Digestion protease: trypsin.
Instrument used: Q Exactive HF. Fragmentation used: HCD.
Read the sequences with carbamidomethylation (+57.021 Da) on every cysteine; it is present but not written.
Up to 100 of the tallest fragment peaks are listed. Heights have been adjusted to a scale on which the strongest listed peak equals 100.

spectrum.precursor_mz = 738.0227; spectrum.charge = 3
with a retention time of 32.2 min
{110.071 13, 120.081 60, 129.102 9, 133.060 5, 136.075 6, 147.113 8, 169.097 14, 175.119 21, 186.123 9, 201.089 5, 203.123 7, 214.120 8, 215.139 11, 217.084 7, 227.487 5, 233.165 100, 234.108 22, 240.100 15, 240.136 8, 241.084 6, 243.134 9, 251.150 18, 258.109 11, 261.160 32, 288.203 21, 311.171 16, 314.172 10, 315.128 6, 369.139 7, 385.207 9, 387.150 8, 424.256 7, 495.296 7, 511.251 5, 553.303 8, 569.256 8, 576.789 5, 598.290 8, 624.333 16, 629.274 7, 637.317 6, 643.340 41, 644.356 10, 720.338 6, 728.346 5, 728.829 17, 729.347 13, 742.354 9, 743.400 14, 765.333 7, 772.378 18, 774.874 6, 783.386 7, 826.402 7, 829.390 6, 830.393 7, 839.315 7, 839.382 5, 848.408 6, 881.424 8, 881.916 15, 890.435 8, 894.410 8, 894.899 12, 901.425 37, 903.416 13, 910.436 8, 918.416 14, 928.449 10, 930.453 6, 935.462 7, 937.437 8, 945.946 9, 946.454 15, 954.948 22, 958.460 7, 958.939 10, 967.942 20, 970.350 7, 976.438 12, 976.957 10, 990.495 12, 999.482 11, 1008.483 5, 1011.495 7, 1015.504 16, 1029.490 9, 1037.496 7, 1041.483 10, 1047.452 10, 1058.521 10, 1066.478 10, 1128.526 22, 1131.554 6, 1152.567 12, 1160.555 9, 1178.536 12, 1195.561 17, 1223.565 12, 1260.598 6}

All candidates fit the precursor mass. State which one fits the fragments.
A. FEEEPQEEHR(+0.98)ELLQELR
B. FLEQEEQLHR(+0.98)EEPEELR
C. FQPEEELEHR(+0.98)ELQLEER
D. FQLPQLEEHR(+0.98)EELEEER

B, which is FLEQEEQLHR(+0.98)EEPEELR. Number of matched b and y ions: 2 for A, 11 for B, 3 for C and 3 for D.

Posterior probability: 90%
Peaks accounted for: Imm-H = 110.071, Imm-F = 120.081, y1 = 175.119, a2 = 233.165, b2 = 261.160, y2 = 288.203, int(EQE-H2O) = 369.139, int(EQE) = 387.150, b9-NH3(2+) = 569.256, y9(2+) = 598.290, y5 = 643.340, y6 = 772.378, y12-NH3(2+) = 774.874, y12(2+) = 783.386, y13-NH3(2+) = 839.382, y7 = 901.425, y14-NH3(2+) = 903.416, y15-NH3(2+) = 967.942, y15(2+) = 976.438, b8-H2O = 999.482, y8-NH3 = 1041.483, y8 = 1058.521, y9-NH3 = 1178.536, y9 = 1195.561